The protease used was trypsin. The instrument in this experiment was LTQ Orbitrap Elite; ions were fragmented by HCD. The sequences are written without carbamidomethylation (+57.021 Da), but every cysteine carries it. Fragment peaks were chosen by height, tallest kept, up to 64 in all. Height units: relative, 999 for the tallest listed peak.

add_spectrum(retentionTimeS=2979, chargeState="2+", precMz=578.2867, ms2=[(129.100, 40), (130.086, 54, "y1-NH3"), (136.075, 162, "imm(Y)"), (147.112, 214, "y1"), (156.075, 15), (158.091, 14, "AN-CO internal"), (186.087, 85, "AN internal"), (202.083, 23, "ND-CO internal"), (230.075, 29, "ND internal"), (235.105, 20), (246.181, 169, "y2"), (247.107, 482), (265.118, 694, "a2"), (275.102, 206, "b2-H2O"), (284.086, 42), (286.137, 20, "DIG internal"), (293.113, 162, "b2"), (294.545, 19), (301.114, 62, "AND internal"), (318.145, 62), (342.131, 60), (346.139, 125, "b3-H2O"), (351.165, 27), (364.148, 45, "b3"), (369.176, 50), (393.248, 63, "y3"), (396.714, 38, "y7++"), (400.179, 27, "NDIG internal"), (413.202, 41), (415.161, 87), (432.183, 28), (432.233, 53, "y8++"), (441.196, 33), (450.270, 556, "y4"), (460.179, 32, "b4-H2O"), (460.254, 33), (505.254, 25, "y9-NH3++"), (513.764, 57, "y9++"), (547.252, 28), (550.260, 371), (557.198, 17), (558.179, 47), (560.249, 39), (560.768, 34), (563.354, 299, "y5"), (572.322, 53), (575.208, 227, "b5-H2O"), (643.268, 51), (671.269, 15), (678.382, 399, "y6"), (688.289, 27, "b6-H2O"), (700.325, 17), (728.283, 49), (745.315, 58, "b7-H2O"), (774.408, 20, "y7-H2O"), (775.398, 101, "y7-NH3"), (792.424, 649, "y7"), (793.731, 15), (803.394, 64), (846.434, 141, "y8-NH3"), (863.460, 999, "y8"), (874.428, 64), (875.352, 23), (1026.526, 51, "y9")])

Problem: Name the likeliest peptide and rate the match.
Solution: EYANDIGFVK
Assignment confidence: very strong